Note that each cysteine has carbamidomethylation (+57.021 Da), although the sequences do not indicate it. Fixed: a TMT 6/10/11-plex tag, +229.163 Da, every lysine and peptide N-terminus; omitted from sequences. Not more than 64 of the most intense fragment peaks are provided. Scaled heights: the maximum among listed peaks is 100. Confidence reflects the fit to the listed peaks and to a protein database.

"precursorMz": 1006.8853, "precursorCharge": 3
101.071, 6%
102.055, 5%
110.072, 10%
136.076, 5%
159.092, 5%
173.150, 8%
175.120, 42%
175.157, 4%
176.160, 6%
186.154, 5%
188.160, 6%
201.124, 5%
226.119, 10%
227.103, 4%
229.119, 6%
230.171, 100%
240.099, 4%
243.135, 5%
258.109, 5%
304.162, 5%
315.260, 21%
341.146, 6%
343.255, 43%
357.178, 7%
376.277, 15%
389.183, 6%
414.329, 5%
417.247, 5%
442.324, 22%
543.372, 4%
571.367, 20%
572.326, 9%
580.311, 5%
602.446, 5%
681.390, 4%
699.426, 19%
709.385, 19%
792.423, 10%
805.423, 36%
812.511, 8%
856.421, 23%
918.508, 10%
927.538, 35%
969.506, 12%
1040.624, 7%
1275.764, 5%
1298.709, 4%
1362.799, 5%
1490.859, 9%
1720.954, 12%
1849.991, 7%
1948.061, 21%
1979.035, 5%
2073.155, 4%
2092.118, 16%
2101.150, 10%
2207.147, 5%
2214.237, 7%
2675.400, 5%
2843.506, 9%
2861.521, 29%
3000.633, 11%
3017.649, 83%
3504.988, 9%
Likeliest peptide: LVEQLDIEETEQSKLPQYLER, 99%
Precursor mass error: +0.5 ppm | Explained intensity: 63% | Cleavages seen: 18 of 20 | Neutral mass: 3017.634 Da | Stretches of unproven order: T10-E11, P16-Q17
Assigned peaks:
mz,ion
175.120,y1
304.162,y2
417.247,y3
580.311,y4
805.423,y6
918.508,y7
1275.764,y8
1362.799,y9
1490.859,y10
1720.954,y12
1849.991,y13
1979.035,y14
2092.118,y15
2207.147,y16
343.255,b1
442.324,b2
571.367,b3
699.426,b4
812.511,b5
927.538,b6
1040.624,b7
1298.709,b9
2101.150,b14
2214.237,b15
315.260,a1
414.329,a2
543.372,a3
2073.155,a14
201.124,internal VE-CO
226.119,internal PQ
229.119,internal VE
240.099,internal EQ-H2O
243.135,internal IE
258.109,internal EQ
357.178,internal VEQ
389.183,internal PQY
101.071,Imm-Q
102.055,Imm-E
136.076,Imm-Y
230.171,whole tag

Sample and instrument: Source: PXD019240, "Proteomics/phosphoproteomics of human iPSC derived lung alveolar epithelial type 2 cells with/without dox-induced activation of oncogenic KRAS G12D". Sample source (organism): Homo sapiens. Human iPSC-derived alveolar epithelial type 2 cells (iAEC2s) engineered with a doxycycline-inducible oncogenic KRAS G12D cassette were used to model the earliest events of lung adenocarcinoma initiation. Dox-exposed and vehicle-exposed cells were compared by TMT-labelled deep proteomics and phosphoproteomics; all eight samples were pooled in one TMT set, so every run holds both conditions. Recorded for this sample: strain: iPSC line with NKX2-1 GFP and SFTPC tdTomato reporters; material: iPSC-derived alveolar epithelial type 2 cells; genotype: doxycycline-inducible KRAS G12D in AAVS1; extract: whole proteome; tmt mix: doxycycline vs vehicle. Digested with trypsin. Spectrometer: Q Exactive HF-X. These are deconvoluted peaks, so an ion of higher charge, the precursor included, can appear at its 1+ m/z.